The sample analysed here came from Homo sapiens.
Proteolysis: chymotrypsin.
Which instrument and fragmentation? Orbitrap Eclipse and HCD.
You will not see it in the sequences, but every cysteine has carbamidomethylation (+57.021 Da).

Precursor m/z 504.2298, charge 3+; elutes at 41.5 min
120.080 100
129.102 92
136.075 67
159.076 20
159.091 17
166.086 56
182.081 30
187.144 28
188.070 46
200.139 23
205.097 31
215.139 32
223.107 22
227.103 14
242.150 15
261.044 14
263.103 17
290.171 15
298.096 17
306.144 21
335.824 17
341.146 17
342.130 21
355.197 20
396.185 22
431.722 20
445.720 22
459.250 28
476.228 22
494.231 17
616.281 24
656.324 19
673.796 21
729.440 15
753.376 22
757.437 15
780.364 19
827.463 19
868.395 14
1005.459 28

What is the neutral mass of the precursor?
It comes to 1509.668 Da, via (m/z − 1.00728) × 3.

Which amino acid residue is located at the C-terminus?
F (phenylalanine).

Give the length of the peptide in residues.
It has 12 residues.

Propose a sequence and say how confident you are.
1. HCDKLHVDPENF, probability 0.99

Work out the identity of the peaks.
120.080 [F immonium] | 166.086 [y1] | 263.103 [y2-NH3] | 298.096 [b2] | 341.146 [internal PEN] | 342.130 [internal DPE] | 396.185 [b6++] | 445.720 [b7++] | 494.231 [b8-H2O++] | 616.281 [b10++] | 1005.459 [b8]